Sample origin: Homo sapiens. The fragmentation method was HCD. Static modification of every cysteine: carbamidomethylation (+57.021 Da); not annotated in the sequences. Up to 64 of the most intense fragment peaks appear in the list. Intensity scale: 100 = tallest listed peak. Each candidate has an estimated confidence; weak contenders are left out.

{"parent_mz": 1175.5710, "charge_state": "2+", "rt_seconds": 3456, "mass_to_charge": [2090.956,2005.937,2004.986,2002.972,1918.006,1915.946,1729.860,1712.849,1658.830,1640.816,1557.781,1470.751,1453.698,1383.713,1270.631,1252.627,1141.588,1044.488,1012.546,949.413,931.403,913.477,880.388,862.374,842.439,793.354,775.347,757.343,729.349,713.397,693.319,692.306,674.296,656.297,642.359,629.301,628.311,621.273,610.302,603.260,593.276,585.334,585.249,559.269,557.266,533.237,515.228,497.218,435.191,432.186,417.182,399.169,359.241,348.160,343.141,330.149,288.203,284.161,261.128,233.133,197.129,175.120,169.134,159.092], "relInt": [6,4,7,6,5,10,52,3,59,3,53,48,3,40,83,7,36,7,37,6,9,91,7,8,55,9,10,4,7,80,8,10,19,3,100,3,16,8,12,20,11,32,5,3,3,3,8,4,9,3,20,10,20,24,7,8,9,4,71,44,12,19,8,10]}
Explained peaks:
- y(1), 175.120
- y(2), 288.203
- y(3), 359.241
- y(5), 585.334
- y(6), 642.359
- y(7), 713.397
- y(8), 842.439
- y(9), 913.477
- y(10), 1012.546
- y(11), 1141.588
- y(12), 1270.631
- y(13), 1383.713
- y(14), 1470.751
- y(15), 1557.781
- y(16), 1658.830
- y(17), 1729.860
- y(18), 1915.946
- y(19), 2002.972
- b(2), 261.128
- b(3), 348.160
- b(4), 435.191
- b(5), 621.273
- b(6), 692.306
- b(7), 793.354
- b(8), 880.388
- y(12)-H2O, 1252.627
- y(16)-H2O, 1640.816
- y(17)-NH3, 1712.849
- b(2)-CH4SO, 197.129
- b(3)-CH4SO, 284.161
- b(3)-H2O, 330.149
- b(4)-H2O, 417.182
- b(5)-H2O, 603.260
- b(6)-CH4SO, 628.311
- b(6)-H2O, 674.296
- b(7)-H2O, 775.347
- b(8)-H2O, 862.374
- b(9)-H2O, 949.413
- a(2), 233.133
- a(5), 593.276
- internal-SSWA, 432.186
- imm(W), 159.092
Top candidate: M[Oxidation]LSSWATSSIEEVAEAGPEALR (99%)
Mods: oxidation on M1; Bond coverage: 19 of 21; Taxon: Homo sapiens; Observed mass: 2349.127 Da